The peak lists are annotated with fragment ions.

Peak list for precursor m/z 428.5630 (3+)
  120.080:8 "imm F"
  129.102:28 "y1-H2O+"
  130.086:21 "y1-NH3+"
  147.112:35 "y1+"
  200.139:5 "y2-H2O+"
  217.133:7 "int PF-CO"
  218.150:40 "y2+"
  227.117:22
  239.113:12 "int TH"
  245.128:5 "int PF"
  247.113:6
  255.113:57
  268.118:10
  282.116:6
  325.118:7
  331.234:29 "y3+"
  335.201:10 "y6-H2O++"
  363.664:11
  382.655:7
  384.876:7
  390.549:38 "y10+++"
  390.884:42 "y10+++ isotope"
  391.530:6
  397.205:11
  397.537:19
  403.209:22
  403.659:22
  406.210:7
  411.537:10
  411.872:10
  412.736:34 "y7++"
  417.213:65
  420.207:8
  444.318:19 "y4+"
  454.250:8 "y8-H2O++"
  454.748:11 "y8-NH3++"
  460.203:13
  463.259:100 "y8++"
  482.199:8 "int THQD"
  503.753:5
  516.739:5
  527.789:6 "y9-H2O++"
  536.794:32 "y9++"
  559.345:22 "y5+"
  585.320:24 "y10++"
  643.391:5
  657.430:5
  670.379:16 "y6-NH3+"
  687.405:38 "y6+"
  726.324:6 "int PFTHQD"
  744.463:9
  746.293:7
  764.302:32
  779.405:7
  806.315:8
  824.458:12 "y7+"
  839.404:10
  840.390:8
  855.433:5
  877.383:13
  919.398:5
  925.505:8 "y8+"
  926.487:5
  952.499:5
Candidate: NPFTHQDLLAK [99%]
Mods: none; Theoretical neutral mass: 1282.6670 Da; Intensity explained: 57%; Cleavages seen: 10 of 10; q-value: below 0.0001; Species: Ferrimicrobium acidiphilum; Neutral mass: 1282.667 Da; Residues whose order the peaks leave open: none

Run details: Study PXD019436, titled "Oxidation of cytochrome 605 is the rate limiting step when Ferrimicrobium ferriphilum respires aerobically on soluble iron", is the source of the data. The sample derives from Ferrimicrobium acidiphilum DSM 19497. Experimental condition: strain: DSM 19497; material: cells. Proteolysis: trypsin. These are HCD spectra acquired on Orbitrap Fusion.